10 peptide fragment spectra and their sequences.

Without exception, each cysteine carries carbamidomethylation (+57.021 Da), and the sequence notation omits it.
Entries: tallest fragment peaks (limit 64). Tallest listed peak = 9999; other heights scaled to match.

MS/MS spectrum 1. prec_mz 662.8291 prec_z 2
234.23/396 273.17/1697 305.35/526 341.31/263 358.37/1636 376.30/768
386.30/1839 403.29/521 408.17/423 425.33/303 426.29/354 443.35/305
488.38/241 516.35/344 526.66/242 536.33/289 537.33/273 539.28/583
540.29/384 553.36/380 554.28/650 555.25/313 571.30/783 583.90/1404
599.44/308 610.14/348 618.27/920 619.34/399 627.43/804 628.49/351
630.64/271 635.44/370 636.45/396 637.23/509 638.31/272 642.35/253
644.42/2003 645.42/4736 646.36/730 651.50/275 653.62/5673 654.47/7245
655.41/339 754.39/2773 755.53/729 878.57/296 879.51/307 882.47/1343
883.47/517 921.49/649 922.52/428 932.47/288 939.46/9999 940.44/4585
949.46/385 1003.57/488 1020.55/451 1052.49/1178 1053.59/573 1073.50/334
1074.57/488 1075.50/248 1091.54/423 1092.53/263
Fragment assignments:
mz,ion
939.46,y9
653.62,p-H2O++
940.44,y9 isotope
754.39,y7
644.42,a7
386.30,b4
273.17,b3
358.37,a4 or y4-H2O
583.90,y11++
882.47,y8
1052.49,y10
571.30,b6
376.30,y4
755.53,y7 isotope
554.28,b6-NH3
539.28,y5
1053.59,y10 isotope
305.35,y3
883.47,y8 isotope
1003.57,b10-NH3
1074.57,b11-NH3
1020.55,b10
1091.54,b11
234.23,y2
949.46,b9
553.36,b6-H2O
635.44,y6-H2O
426.29,b5-NH3
1073.50,b11-H2O
555.25,b6-NH3 isotope
443.35,b5
425.33,b5-H2O
932.47,b9-NH3
1092.53,b11 isotope
1075.50,b11-NH3 isotope
Rank 1: TGNIGQTNYAASK
Certainty: confident

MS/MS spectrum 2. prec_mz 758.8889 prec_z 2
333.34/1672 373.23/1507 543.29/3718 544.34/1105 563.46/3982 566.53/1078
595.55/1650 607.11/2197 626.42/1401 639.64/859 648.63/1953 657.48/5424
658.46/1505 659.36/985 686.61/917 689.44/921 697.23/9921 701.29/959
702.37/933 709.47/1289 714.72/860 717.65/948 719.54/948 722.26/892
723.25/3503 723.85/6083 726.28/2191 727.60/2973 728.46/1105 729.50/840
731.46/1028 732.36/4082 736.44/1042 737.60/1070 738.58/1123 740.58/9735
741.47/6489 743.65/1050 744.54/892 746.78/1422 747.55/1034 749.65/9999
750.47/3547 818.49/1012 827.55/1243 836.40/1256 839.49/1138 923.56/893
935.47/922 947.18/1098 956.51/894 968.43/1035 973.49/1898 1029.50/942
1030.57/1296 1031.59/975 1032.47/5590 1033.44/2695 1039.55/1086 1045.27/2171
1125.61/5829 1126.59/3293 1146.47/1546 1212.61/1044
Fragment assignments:
mz,ion
749.65,p-H2O++
1032.47,y9
1033.44,y9 isotope
333.34,y3
1146.47,y10
709.47,y13++
836.40,y7
935.47,y8
Rank 1: VGLTNPVCTEIGEK
Certainty: fairly confident

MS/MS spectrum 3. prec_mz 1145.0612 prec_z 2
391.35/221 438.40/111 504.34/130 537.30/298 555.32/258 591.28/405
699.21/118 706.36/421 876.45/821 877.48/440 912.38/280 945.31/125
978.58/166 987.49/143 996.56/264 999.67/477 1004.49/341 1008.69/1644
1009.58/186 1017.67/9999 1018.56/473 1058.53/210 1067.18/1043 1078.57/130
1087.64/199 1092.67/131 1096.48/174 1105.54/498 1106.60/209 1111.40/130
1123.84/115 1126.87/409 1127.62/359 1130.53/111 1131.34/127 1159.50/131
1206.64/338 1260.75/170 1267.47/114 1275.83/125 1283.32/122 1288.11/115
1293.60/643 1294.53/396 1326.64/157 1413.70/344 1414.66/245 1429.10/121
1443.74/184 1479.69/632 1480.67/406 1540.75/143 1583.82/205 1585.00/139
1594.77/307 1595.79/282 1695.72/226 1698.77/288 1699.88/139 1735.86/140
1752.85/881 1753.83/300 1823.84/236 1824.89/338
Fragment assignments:
mz,ion
1017.67,y20++
1008.69,y20-H2O++
1067.18,y21++
1752.85,y17
876.45,y8
1293.60,y12
1479.69,y14
1105.54,y10
877.48,y8 isotope
706.36,y6
1480.67,y14 isotope
591.28,y5
1294.53,y12 isotope
1413.70,b15
1004.49,y9
1206.64,y11
1594.77,y15
1753.83,y17 isotope
537.30,b6
1698.77,b18
1595.79,y15 isotope
912.38,y18++
996.56,b11
1414.66,b15 isotope
1823.84,y18
1695.72,y16
391.35,y3
1106.60,y10 isotope
1583.82,b17
1585.00,b17 isotope
1699.88,b18 isotope
Rank 1: GVVPLAGTDGESTTQGLDSLSER
Certainty: confident

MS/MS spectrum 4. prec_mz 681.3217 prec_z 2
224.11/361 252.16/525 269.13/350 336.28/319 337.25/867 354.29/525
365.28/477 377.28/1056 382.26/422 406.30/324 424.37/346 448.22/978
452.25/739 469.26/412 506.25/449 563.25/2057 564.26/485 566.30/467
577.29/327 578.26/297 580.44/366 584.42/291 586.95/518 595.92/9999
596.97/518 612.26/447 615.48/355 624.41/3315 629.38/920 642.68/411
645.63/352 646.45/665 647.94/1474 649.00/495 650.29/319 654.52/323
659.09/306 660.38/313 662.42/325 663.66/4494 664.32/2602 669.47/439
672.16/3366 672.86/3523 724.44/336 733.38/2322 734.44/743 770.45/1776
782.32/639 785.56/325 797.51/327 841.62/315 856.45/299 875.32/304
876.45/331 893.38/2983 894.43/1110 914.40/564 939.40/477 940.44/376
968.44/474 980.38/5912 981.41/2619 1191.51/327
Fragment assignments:
mz,ion
595.92,y11++
980.38,y9
672.16,p-H2O++
624.41,y12++
893.38,y8
981.41,y9 isotope
733.38,y7
563.25,y5
894.43,y8 isotope
377.28,y3
448.22,y4
629.38,b6
734.44,y7 isotope
452.25,b5-NH3
782.32,b8-NH3
914.40,b9
354.29,a4
252.16,b3-NH3
564.26,y5 isotope
365.28,b4-NH3
968.44,b10-NH3
612.26,b6-NH3
382.26,b4
469.26,b5
269.13,b3
876.45,y8-NH3
875.32,y8-H2O
Rank 1: NGPISCGIDATEK
Certainty: confident

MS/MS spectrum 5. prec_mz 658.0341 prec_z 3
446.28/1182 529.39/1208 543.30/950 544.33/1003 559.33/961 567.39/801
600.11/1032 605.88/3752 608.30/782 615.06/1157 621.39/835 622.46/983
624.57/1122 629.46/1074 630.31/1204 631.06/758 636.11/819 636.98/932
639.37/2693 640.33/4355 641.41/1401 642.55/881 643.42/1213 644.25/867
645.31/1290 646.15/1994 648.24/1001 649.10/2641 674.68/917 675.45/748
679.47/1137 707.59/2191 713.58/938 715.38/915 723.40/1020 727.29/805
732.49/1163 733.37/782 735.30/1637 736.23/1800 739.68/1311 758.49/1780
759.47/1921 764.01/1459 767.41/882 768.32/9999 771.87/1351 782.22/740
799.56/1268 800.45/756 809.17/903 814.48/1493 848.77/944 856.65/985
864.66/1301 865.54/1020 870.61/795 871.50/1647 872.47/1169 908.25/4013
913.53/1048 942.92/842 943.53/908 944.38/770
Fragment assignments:
mz,ion
640.33,y6-H2O
707.59,b15++
814.48,y8
764.01,b16++
641.41,y6-H2O isotope
799.56,b17++
630.31,y12++
446.28,y4
913.53,b19++
559.33,y5
543.30,b6
715.38,y14++
943.53,y9
608.30,b13++
Rank 1: LGSTAIGIQTSEGVVLAVEK
Certainty: fairly confident

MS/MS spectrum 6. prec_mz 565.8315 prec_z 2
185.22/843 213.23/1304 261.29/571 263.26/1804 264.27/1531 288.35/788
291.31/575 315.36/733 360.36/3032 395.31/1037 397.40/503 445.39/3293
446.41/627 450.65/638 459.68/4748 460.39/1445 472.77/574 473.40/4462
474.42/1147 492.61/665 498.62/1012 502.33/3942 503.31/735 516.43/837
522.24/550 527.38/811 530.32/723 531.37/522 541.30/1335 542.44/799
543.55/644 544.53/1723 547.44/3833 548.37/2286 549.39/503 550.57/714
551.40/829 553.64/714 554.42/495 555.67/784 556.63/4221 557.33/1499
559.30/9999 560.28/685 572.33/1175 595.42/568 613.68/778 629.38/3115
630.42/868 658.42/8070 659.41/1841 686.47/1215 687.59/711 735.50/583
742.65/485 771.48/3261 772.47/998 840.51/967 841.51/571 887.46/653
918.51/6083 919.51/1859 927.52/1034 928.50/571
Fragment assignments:
mz,ion
559.30,y7
658.42,y8
918.51,y10
459.68,y10++
473.40,b4
556.63,p-H2O++
502.33,y6
445.39,y5 or a4
771.48,y9
629.38,b6
360.36,b3
919.51,y10 isotope
659.41,y8 isotope
544.53,a5
541.30,y7-H2O
213.23,b2
686.47,b7
572.33,b5
474.42,b4 isotope
927.52,b10
772.47,y9 isotope
840.51,b9
630.42,b6 isotope
185.22,a2
516.43,y11++
503.31,y6 isotope
687.59,b7 isotope
560.28,y7 isotope
291.31,y3
841.51,b9 isotope
928.50,b10 isotope
Rank 1: VLFIVGGPGSGK
Certainty: confident

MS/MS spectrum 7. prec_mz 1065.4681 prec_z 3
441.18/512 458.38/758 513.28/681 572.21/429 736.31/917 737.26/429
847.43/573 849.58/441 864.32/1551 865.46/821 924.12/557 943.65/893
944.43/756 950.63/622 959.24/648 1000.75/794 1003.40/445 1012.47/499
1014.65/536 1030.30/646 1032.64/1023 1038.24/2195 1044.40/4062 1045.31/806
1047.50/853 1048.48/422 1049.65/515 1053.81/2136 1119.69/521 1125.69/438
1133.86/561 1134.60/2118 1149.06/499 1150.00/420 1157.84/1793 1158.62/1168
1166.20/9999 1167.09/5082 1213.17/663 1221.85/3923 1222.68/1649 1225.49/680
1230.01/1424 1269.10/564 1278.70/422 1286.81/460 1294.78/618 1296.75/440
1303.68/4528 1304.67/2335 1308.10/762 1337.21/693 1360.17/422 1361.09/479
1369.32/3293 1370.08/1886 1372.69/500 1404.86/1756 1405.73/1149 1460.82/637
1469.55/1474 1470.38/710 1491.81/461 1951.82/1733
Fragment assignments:
mz,ion
1166.20,y21++
1303.68,y23++
1369.32,y24++
1053.81,b19++
1157.84,y21-NH3++
1404.86,y25++
1951.82,b18-H2O
864.32,b7
1469.55,y26++
1230.01,y22++
736.31,b6
865.46,b7 isotope
1000.75,y18++
458.38,b4
1225.49,y10
1030.30,b9-H2O
847.43,b7-NH3
1012.47,y27+++
737.26,b6 isotope
1360.17,y24-H2O++
Rank 1: CPEAMFQPSFLGMESSGIHETSYNSIM(ox)K
Certainty: fairly confident

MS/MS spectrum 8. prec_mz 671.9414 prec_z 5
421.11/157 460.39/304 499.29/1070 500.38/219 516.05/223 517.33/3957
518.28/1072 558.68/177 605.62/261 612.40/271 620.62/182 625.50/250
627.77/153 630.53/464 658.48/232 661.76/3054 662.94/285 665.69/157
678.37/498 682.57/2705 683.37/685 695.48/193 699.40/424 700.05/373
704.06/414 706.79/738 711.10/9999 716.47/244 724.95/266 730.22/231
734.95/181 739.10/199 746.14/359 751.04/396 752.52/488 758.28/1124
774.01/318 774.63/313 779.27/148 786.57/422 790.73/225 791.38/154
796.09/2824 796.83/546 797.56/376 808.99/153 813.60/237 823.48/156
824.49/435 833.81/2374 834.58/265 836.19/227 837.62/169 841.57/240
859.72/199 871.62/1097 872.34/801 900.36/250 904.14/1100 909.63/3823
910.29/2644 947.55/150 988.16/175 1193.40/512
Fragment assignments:
mz,ion
517.33,y5
909.63,b25+++
796.09,b22+++
833.81,b23+++ or y15-NH3++
758.28,b21+++
871.62,b24+++
518.28,y5 isotope
499.29,y5-H2O
630.53,y6
460.39,y4
500.38,y5-H2O isotope
Rank 1: ADKDNHVLHVTDTGIGMTHNDLINNLGTIAR
Certainty: fairly confident

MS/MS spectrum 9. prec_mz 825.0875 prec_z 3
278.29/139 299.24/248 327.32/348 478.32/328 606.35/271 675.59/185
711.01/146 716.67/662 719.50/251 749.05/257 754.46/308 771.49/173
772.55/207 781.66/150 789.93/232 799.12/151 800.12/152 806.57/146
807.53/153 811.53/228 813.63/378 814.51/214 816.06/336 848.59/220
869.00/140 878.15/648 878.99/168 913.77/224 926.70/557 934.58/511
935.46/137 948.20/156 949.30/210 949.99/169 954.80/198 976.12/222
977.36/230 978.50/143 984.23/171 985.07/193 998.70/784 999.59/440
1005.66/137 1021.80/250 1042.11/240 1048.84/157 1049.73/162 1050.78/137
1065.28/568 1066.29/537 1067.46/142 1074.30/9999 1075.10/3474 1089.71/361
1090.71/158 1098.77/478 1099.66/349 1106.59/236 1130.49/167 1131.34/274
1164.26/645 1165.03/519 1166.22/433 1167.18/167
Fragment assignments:
mz,ion
1074.30,y19++
998.70,b19++
878.15,b17++
1164.26,b22++
926.70,y16++
1098.77,b21++
813.63,b16++
327.32,b4
478.32,y4
606.35,y5
749.05,b15++
719.50,y6
1042.11,b20++
1106.59,y9
976.12,y17++
848.59,y7
Rank 1: AAAIPVVSQDDKTAEEEIQSLMK
Certainty: confident

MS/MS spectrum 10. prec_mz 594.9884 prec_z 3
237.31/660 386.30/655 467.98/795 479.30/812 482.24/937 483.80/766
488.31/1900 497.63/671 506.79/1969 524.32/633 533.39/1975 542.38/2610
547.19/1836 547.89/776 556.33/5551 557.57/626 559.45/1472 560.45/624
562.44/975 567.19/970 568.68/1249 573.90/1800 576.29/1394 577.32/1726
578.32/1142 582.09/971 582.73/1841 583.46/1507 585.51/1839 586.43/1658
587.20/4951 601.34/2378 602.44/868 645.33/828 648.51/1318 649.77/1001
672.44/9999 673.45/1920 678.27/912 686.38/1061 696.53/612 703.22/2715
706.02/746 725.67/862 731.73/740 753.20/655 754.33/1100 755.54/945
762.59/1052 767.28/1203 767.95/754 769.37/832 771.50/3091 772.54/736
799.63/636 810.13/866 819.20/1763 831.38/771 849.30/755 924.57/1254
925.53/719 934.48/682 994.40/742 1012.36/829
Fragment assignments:
mz,ion
672.44,y6
556.33,b9++
771.50,y7
601.34,y5
506.79,b8++
673.45,y6 isotope
488.31,y4
648.51,b11++
762.59,b13++
482.24,b4-H2O
602.44,y5 isotope
810.13,b14-H2O++
1012.36,b8
645.33,b5-H2O
467.98,y8++
831.38,b7-H2O
849.30,b7
706.02,b12++
994.40,b8-H2O
772.54,y7 isotope
934.48,y8
386.30,y7++
Rank 1: EKELYADYVALDLLK
Certainty: confident

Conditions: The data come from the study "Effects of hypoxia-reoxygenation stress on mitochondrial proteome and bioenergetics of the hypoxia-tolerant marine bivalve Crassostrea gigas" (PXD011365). Organism of origin: Magallana gigas. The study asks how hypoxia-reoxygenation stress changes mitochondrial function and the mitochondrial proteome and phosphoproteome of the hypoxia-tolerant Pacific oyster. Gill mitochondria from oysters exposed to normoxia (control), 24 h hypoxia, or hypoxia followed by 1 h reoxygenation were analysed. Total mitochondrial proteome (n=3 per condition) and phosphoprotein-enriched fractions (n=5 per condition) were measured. Protease used: trypsin. Expect fragment mass errors of up to 0.5 m/z.